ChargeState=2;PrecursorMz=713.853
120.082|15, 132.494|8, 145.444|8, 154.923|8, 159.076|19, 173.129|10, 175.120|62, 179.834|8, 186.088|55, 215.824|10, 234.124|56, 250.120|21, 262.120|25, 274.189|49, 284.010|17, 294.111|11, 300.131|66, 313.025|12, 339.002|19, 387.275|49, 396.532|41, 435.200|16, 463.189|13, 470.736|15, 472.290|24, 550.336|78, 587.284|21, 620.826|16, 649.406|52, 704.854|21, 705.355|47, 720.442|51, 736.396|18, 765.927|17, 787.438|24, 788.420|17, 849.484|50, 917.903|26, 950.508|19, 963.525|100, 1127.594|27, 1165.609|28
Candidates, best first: {"ANNYN(+0.98)EAVYLVR": "80%", "ANNYNEAVYLVR with an M+1 precursor": "10%"}
Annotated peaks for the leading candidate: 175.120: y1 | 186.088: b2 | 274.189: y2 | 300.131: b3 | 387.275: y3 | 550.336: y4 | 649.406: y5 | 704.854: precursor-H2O(2+) | 720.442: y6 | 849.484: y7

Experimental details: Sample organism: Homo sapiens. The protease used was trypsin. These are HCD spectra.